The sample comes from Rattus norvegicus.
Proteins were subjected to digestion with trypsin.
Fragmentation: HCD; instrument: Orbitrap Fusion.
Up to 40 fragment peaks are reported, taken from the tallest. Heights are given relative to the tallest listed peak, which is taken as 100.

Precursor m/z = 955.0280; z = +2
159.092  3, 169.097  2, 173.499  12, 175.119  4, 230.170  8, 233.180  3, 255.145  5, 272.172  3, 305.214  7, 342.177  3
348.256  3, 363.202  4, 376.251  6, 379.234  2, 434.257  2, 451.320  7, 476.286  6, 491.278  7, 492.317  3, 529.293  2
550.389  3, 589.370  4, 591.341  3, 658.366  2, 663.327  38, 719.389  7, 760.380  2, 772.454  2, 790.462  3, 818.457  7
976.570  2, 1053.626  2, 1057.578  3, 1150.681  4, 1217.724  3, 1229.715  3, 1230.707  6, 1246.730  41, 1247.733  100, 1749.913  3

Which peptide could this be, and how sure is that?
[TMTpro]-ADGDPPPAILWLSPR
Reliability: 99%

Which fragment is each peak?
- 159.092: imm W
- 175.119: y1
- 255.145: y2-17
- 272.172: y2
- 305.214: whole tag
- 342.177: y3-17
- 348.256: a1
- 363.202: int(PPPA)
- 376.251: b1
- 379.234: int(PPAI)
- 434.257: y7-17^2
- 476.286: int(PPPAI)
- 491.278: b2
- 492.317: int(PPAIL)
- 589.370: int(PPPAIL)
- 658.366: y5
- 663.327: b4
- 760.380: b5
- 1246.730: y11